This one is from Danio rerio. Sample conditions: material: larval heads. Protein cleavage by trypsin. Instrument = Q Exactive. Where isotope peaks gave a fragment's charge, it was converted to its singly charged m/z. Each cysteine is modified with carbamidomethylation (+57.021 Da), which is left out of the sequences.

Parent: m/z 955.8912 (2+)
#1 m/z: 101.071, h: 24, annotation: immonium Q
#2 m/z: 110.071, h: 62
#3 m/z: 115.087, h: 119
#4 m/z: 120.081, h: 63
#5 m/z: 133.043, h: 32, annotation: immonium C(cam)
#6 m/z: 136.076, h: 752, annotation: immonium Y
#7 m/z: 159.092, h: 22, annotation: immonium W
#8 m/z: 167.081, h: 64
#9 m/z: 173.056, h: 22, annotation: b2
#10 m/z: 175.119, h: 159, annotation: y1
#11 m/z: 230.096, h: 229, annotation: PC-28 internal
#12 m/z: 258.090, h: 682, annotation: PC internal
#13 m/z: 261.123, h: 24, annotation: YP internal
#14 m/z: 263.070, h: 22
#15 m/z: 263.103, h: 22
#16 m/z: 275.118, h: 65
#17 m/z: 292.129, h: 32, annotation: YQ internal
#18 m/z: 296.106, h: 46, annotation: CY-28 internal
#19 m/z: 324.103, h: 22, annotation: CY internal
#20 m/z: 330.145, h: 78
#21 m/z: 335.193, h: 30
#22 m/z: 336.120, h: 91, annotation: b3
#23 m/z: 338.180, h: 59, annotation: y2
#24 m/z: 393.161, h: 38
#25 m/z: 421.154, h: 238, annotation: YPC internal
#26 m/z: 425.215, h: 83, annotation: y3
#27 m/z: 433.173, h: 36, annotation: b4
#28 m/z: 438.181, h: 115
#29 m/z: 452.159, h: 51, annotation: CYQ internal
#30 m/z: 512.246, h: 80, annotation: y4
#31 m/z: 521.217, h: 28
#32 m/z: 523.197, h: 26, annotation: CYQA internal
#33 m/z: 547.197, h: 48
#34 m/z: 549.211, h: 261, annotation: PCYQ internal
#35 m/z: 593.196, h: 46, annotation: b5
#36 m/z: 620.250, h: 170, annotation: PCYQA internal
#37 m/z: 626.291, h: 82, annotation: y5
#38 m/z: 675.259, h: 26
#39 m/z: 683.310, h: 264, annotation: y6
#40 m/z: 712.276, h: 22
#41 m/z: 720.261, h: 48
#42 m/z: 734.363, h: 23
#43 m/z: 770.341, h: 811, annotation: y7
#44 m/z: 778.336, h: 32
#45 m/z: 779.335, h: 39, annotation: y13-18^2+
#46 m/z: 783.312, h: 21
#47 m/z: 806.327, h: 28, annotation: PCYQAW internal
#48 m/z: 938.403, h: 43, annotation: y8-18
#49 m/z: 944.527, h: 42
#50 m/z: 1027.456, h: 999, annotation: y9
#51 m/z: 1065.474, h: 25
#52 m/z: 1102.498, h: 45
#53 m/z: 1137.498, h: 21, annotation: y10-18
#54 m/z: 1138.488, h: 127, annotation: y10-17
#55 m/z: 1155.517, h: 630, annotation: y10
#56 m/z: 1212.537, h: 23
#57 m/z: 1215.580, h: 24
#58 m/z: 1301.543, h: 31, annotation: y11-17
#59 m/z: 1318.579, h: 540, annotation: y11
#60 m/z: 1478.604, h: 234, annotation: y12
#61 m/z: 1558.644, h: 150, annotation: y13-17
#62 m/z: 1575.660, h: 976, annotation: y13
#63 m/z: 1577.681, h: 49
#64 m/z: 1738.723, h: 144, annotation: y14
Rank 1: GDYPCYQAWSGNSSYR
Probability correct: 0.99
Could also be: nothing close
Cleavages seen: 13 of 15
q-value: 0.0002
Measured neutral mass: 1909.768 Da